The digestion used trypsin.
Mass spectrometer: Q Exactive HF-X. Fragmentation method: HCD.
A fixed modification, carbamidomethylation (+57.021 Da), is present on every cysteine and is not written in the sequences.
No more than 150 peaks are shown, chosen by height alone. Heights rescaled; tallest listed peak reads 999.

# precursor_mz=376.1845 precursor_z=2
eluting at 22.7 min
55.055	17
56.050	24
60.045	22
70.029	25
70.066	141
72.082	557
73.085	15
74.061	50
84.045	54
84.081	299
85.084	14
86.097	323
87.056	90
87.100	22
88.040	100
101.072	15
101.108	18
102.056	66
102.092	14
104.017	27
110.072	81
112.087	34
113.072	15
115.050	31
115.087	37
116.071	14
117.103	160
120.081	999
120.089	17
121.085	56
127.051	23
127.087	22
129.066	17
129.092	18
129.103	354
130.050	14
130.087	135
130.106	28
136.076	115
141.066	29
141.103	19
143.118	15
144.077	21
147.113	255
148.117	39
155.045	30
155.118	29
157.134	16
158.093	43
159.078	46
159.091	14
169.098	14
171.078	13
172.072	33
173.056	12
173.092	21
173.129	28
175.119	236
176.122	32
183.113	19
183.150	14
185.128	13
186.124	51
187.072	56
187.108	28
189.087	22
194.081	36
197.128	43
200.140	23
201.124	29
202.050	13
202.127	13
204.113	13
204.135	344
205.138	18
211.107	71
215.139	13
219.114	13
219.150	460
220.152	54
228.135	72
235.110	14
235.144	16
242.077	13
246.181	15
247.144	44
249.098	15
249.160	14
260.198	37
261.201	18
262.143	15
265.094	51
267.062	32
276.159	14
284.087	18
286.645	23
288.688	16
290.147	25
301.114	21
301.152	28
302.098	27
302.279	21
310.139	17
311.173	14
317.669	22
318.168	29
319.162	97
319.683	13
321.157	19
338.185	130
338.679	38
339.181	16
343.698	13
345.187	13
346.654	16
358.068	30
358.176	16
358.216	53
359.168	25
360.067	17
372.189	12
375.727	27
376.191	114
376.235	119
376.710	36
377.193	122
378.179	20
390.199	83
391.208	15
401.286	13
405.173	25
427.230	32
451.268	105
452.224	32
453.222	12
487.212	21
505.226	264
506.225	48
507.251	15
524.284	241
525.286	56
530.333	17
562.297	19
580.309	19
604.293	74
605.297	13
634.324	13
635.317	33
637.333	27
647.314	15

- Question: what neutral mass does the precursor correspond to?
  Subtract 1.00728 from the m/z and multiply the result by 2: 750.354 Da.

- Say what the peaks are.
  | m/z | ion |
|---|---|
| 72.08 | imm(V) |
| 73.09 | imm(V)+i |
| 84.08 | imm(K-NH3) |
| 85.08 | imm(K-NH3)+i |
| 88.04 | imm(D) |
| 101.11 | imm(K) |
| 120.08 | imm(F) |
| 121.09 | imm(F)+i |
| 129.10 | y(1)-H2O |
| 130.09 | y(1)-NH3 |
| 130.11 | y(1)-H2O+i |
| 147.11 | y(1) |
| 148.12 | y(1)+i |
| 159.08 | int DA-CO |
| 173.06 | int DG |
| 186.12 | y(2)-H2O |
| 187.07 | int DA |
| 187.11 | y(2)-NH3 |
| 204.14 | y(2) |
| 205.14 | y(2)+i |
| 219.15 | a(2) |
| 220.15 | a(2)+i |
| 247.14 | b(2) |
| 301.15 | y(3)-H2O |
| 302.10 | int DAD |
| 319.16 | y(3) |
| 372.19 | y(4)-H2O |
| 390.20 | y(4) |
| 487.21 | y(5)-H2O |
| 505.23 | y(5) |
| 506.23 | y(5)+i |
| 604.29 | y(6) |
| 605.30 | y(6)+i |

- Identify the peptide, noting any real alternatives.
  FVDADGK (prob. 0.99)

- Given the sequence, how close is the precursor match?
  m/z calculated: 376.1847. Resulting error: -0.5 ppm.

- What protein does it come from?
  NADH-cytochrome b5 reductase (Esi_0179_0058, D7FNE6), residues 79 to 85.

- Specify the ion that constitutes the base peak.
  Identity of m/z 120.081: imm(F) - the immonium ion of phenylalanine.

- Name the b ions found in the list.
  b2.